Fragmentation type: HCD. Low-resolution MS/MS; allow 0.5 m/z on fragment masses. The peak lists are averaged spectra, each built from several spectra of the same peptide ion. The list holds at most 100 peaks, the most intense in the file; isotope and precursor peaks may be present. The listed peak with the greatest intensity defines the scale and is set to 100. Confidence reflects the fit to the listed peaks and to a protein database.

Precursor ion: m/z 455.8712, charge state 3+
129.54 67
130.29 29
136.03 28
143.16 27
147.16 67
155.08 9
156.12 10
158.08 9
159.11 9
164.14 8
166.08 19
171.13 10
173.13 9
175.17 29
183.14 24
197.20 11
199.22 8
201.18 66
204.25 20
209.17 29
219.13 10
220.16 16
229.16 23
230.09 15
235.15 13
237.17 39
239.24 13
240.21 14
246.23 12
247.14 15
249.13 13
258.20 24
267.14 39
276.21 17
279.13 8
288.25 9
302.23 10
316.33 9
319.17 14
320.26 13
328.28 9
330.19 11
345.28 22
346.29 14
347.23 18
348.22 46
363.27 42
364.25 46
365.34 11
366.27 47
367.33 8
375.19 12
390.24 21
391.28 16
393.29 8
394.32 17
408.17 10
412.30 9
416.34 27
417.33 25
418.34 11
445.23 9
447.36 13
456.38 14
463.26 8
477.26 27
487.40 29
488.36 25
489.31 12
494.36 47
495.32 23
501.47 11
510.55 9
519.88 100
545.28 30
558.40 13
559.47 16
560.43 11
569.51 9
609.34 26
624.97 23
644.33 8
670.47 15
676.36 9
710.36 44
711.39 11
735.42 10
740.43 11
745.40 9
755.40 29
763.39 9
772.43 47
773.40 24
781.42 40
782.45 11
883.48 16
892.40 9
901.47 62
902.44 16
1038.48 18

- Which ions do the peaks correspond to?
  y1+ +K at 147.16, y2+ +E at 276.21, y3+ +S at 363.27, y4+ +M at 494.36, y5+ +D at 609.34, y6+ +Y at 772.43, y7+ +E at 901.47, y8+ +H at 1038.48, y8++ at 519.88, y9++ +V at 569.51, b2+ +VE at 229.16, b3+ +V at 328.28, y2-H2O+ at 258.20, y3-H2O+ at 345.28, y4-NH3+ at 477.26, b4-H2O+ at 447.36, a2+ at 201.18, y6+ 13C at 773.40, y7+ 13C at 902.44

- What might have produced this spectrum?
  VEVHEYDMSEK
Est. probability: 99%

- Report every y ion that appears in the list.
  y1, y2, y3, y4, y5, y6, y7, y8 and y9.

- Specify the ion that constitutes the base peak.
  m/z 519.88 is identified as y8++, representing the last 8 residues (HEYDMSEK), charge 2+.

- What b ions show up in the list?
  b2 and b3.